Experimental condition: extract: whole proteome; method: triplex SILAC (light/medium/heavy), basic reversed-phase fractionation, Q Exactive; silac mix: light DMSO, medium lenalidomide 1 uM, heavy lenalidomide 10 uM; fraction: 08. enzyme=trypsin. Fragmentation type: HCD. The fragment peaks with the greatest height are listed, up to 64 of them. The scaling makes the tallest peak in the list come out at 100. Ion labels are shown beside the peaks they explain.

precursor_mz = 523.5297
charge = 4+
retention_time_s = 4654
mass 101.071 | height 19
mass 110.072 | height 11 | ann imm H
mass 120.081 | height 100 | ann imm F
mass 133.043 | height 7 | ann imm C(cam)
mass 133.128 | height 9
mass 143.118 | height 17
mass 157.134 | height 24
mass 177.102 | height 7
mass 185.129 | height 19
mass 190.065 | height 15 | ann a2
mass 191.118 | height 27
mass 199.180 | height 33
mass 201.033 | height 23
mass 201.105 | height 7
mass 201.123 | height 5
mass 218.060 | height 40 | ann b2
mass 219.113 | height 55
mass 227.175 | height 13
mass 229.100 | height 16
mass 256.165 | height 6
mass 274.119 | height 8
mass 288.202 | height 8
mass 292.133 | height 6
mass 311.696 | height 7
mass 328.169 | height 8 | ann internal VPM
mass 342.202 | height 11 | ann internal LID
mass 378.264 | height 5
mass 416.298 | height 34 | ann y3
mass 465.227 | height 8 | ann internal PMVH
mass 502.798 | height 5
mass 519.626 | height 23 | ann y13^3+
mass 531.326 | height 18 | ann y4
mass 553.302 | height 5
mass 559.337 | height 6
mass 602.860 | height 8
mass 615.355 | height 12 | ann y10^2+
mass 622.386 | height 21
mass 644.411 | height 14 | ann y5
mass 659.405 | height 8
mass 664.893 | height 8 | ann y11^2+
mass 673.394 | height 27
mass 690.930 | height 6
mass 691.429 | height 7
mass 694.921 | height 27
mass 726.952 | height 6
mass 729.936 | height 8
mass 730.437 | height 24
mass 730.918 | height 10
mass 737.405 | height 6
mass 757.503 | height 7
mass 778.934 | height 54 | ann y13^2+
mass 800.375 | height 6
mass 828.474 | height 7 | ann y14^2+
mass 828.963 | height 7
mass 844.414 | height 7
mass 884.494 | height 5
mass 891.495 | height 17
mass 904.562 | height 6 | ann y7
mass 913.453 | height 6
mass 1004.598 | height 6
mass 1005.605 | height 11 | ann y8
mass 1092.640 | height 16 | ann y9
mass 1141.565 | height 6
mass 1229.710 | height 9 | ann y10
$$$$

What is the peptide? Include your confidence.
* GC[Carbamidomethyl]FAVPMVHSTFLIDLRK	confident, 99%

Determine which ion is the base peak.
The signal at m/z 120.081 is annotated imm F: the immonium ion of phenylalanine.

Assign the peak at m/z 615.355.
The ion y10^2+ gives the peak at m/z 615.355; it corresponds to the last 10 residues (HSTFLIDLRK), charge 2+.

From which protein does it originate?
Procollagen galactosyltransferase 1 (COLGALT1, Q8NBJ5), residues 227 to 244.

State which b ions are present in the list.
b2.